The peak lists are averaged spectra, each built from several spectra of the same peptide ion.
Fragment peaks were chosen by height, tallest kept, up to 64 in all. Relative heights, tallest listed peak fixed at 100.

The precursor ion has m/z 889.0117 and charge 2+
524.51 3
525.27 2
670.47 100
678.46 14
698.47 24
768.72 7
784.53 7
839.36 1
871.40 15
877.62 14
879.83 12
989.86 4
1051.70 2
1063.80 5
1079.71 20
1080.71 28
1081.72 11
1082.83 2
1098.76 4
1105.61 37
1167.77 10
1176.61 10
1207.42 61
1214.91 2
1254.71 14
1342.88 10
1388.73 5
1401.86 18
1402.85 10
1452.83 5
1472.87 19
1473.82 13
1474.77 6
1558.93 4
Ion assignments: 698.47 [y6] | 1080.71 [y10] | 1167.77 [y11 +S] | 1254.71 [y12 +S] | 1401.86 [y13 +F] | 784.53 [b5] | 1079.71 [b8 +PVV] | 1176.61 [b9 +P] | 1063.80 [y10-NH3] | 1342.88 [b11-H2O] | 1051.70 [a8] | 879.83 [precursor-H2O^2+] | 1081.72 [y10 isotope] | 1402.85 [y13 isotope]
Plausible peptides:
1) [iTRAQ8plex]-AFSSSPVVPLAIER	0.99
Explained intensity: 36% | Residues whose order the peaks leave open: P6-V8, L10-R14

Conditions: The sample was prepared from Arabidopsis thaliana. Which fragmentation method? CID. MS2 resolution: low (0.5 m/z tolerance).